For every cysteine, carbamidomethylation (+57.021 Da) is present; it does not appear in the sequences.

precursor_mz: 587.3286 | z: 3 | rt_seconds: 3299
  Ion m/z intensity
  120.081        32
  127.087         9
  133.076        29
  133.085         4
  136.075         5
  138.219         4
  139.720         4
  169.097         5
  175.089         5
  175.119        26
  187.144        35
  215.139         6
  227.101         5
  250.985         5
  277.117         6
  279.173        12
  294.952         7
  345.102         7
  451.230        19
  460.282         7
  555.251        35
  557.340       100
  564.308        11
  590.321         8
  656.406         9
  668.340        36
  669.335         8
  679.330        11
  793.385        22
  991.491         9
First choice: [Delta:H(2)C(2)]-DYLHLPPEIVPATLR (0.80)
Assignments: 557.340 = y5 | 668.340 = b5 | 555.251 = b4 | 187.144 = internal-TL-CO | 175.119 = y1 | 279.173 = y5^2+ | 991.491 = b8 | 656.406 = y6 | 460.282 = y4 | 277.117 = a2 | 215.139 = internal-TL | 227.101 = internal-PE | 136.075 = imm(Y) | 169.097 = internal-PA

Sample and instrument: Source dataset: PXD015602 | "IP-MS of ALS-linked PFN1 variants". The sample was sourced from Homo sapiens. Proteins were digested with trypsin. Acquisition details: instrument Q Exactive, fragmentation HCD.